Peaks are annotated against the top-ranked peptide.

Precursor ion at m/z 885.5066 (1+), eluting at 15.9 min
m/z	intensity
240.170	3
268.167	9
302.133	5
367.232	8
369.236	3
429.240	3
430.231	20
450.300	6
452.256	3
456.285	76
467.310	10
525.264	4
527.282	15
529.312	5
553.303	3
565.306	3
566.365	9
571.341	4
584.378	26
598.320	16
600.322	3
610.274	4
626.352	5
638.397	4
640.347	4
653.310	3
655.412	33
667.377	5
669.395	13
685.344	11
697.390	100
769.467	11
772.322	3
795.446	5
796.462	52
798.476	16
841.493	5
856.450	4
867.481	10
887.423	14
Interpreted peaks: y5 = 456.285 | y6 +K = 584.378 | y7 +A = 655.412 | b3 +TEA = 302.133 | b4 +K = 430.231 | b5 +P = 527.282 | b6 +A = 598.320 | b7 +V = 697.390 | b8 +V = 796.462 | y7-NH3 = 638.397 | a7 = 669.395 | precursor-H2O = 867.481 | int(PAV) = 268.167 | int(PAVV) = 367.232
Best hit: TEAKPAVVA (firm)
Chemical formula: C39H68N10O13
Monoisotopic mass: 884.4967 Da
Precursor mass error: +2.9 ppm
Protein match: Interleukin enhancer-binding factor 3 (ILF3, Q12906)
Protein's organism: Homo sapiens
Neutral mass: 884.499 Da

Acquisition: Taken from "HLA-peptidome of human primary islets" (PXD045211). The sample was obtained from Homo sapiens. Conditions of this sample: material: pancreatic islets; clinical group: non-diabetic donor; treatment: none (untreated); extract: HLA class I-bound peptides (W6/32 immunoprecipitation). The spectra come from peptides that were not subjected to protease digestion. Acquired on timsTOF SCP.